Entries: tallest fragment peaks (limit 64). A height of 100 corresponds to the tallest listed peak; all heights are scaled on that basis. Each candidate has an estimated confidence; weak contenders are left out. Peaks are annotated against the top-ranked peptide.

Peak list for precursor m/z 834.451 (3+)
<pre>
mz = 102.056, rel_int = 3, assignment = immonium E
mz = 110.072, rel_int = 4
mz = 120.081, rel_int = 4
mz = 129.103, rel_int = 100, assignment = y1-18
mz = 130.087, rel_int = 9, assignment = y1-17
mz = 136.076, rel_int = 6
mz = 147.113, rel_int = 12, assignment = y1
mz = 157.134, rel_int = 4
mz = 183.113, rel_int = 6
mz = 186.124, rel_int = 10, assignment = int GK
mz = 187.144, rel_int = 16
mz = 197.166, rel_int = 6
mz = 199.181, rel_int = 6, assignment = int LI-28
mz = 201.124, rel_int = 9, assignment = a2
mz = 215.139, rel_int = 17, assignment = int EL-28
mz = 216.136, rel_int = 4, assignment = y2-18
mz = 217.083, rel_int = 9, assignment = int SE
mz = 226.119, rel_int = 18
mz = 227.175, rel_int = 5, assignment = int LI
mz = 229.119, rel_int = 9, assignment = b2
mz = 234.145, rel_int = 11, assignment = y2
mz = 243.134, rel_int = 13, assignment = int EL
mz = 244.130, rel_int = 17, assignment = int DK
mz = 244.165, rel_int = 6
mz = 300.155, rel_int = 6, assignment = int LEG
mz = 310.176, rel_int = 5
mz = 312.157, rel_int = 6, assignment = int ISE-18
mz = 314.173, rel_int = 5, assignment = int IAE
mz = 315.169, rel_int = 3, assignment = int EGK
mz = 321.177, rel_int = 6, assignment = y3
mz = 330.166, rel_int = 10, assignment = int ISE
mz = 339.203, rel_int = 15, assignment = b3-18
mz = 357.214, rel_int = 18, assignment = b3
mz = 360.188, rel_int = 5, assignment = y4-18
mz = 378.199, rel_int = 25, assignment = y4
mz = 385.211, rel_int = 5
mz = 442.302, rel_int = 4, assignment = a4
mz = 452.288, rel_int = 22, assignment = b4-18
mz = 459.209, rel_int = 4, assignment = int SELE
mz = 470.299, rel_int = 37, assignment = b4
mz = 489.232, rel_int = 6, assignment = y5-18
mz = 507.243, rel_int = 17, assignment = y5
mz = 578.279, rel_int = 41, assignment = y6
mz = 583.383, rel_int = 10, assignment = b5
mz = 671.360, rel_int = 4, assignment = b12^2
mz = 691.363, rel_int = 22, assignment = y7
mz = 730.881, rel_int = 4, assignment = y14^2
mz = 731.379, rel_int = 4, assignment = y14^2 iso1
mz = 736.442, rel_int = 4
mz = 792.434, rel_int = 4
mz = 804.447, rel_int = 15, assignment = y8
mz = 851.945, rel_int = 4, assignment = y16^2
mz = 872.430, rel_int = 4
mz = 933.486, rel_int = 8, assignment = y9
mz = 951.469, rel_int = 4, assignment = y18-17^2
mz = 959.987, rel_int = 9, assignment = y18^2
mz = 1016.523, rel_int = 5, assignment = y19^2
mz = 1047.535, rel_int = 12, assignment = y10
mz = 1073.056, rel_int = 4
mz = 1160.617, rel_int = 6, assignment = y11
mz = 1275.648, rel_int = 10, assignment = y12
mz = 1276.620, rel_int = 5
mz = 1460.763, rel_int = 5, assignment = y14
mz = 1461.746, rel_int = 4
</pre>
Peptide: LDKLISELEGKDLNELIAEGSSK (confidence 99%)
Chemical formula: C108H185N27O40; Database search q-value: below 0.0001; Protein match: 60S acidic ribosomal protein P2 (NCU00979, Q7SGE3); Residues: 39-61; Species: Neurospora crassa; Order not fixed by the main ion series: L1-D2, S6-E7, L8-E9, G10-K11

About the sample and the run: The analysed material came from Neurospora crassa. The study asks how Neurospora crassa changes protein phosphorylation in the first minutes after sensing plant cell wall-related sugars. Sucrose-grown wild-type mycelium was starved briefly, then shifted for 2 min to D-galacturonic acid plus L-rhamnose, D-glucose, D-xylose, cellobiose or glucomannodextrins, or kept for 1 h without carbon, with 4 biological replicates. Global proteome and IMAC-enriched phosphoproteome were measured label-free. The digestion used trypsin. Acquisition instrument: Q Exactive.